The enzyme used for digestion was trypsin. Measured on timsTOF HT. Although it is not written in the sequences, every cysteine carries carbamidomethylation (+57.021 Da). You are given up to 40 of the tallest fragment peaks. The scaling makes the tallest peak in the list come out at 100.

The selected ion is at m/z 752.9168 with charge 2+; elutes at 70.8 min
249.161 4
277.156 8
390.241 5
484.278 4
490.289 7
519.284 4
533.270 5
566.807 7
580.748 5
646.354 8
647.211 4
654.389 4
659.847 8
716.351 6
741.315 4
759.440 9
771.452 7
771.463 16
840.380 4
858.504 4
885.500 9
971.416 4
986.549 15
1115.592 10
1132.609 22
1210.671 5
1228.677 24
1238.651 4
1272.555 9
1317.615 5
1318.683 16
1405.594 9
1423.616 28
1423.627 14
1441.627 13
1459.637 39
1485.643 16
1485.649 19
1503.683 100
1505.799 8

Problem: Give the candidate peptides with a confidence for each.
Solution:
* YLIETNPALTELK: 0.99

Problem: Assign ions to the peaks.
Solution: y11 at 1228.68, y7 at 771.46, y9 at 986.55, y10 at 1115.59, y8 at 885.50, b2 at 277.16, y4 at 490.29, b6-H2O at 716.35, y11-H2O at 1210.67, b3 at 390.24, a2 at 249.16, b4 at 519.28